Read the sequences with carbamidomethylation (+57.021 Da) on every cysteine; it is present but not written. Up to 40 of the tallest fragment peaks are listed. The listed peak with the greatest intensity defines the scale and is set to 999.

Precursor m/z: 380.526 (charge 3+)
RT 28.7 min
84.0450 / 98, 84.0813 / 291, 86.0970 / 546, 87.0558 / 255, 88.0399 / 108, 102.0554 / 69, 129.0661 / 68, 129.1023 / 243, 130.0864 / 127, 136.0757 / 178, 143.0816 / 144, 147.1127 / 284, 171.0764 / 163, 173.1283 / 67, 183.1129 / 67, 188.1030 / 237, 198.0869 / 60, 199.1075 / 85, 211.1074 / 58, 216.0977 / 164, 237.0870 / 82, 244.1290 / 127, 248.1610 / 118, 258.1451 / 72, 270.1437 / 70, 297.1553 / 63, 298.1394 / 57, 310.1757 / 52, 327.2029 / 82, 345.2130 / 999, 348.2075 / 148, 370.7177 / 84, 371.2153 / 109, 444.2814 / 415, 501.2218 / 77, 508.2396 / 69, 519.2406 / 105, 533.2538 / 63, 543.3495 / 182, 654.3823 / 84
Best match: KDTYLENEK
Confidence: 99%
Next best: none in contention
Elemental formula: C49H78N12O19 | Share of listed intensity explained: 42% | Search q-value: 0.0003 | Protein match: Dolichyl-diphosphooligosaccharide--protein glycosyltransferase subunit 1 (Rpn1, Q91YQ5) | Precursor neutral mass: 1138.556 Da
Assigned peaks:
84.0450: imm E-18
84.0813: imm K-17
86.0970: imm L/I
87.0558: imm N
88.0399: imm D
102.0554: imm E
129.1023: y1-18
130.0864: y1-17
136.0757: imm Y
147.1127: y1
244.1290: b2
258.1451: y2-18
501.2218: y4-18
508.2396: b4
519.2406: y4

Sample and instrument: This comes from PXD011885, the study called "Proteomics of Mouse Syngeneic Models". Organism of origin: Mus musculus. Conditions of this sample: strain: 4T1; tumor type: breast cancer; extract: membrane-enriched fraction. Protein cleavage by trypsin. How were the spectra acquired? On Q Exactive, using HCD.